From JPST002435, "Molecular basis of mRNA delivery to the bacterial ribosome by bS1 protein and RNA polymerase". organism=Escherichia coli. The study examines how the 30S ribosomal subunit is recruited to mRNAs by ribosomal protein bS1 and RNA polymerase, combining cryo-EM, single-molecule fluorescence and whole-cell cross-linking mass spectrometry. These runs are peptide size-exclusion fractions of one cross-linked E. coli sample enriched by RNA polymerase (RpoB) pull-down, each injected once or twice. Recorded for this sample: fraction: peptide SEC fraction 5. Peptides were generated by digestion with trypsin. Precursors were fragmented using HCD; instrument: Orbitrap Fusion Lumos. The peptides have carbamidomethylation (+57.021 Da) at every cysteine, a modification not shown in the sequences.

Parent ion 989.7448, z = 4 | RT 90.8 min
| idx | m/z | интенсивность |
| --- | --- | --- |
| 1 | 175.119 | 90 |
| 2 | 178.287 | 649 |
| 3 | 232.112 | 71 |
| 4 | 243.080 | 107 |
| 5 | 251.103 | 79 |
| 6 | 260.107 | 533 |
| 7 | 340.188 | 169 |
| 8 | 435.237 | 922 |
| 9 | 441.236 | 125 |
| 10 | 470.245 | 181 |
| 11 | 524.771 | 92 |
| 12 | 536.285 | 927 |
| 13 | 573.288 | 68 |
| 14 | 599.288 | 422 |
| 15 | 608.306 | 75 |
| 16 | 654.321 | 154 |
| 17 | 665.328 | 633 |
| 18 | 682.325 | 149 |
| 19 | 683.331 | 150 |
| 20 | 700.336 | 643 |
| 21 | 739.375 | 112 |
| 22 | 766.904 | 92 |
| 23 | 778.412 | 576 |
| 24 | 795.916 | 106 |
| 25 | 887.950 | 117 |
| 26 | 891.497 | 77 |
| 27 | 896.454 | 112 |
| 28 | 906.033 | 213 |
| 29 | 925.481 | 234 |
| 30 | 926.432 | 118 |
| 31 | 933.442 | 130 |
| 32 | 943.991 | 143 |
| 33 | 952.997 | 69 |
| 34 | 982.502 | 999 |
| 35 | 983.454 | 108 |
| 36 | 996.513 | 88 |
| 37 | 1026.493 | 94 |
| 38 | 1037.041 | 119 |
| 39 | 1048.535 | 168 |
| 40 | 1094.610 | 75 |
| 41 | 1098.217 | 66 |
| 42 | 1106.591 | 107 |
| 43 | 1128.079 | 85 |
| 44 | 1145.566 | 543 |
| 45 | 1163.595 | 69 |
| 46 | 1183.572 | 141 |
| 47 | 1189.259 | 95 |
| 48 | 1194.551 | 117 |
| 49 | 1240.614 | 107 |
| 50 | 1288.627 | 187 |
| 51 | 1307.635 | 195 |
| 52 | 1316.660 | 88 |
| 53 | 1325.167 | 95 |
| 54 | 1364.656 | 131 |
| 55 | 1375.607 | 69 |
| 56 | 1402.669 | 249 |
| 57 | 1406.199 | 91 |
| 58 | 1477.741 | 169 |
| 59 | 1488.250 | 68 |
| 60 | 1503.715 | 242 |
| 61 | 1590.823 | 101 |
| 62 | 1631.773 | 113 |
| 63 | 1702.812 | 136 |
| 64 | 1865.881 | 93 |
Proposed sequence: VCPIETPEGPNIGLINSLSVYAQTNE[Methyl]YGFLETPYR - fairly high
Modifications: methylation on E26
Matched intensity: 74%
Cleavages seen: 26 of 34
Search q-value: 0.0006
From protein: DNA-directed RNA polymerase subunit beta (rpoB, P0A8V4)
Location: 558-592
Neutral mass: 3954.950 Da
Order not fixed by the main ion series: V1-C2, P3-I4, P7-E8, P10-N11, N16-L18, S19-V20, P33-Y34
Peak annotations: 982.502 is y8 | 536.285 is y4 | 435.237 is y3 | 700.336 is b6 | 665.328 is y5 | 778.412 is y6 | 1145.566 is y9 | 260.107 is b2 | 599.288 is b5 | 1402.669 is y11 | 1503.715 is y12 | 925.481 is y7 | 1307.635 is b12 | 1288.627 is y10 | 470.245 is b4 | 1477.741 is b14 | 340.188 is int(PIE) | 682.325 is b6-H2O | 1183.572 is y20(2+) | 1702.812 is y14 | 1364.656 is b13 | 933.442 is y15(2+) | 441.236 is int(PIET) | 926.432 is b8 | 1194.551 is b11 | 1631.773 is y13 | 983.454 is b9 | 1590.823 is b15 | 1325.167 is y23(2+) | 1026.493 is y17(2+) | 1865.881 is y15 | 175.119 is y1 | 1316.660 is y23-NH3(2+) | 608.306 is int(PEGPNI) | 232.112 is a2 | 573.288 is y9(2+)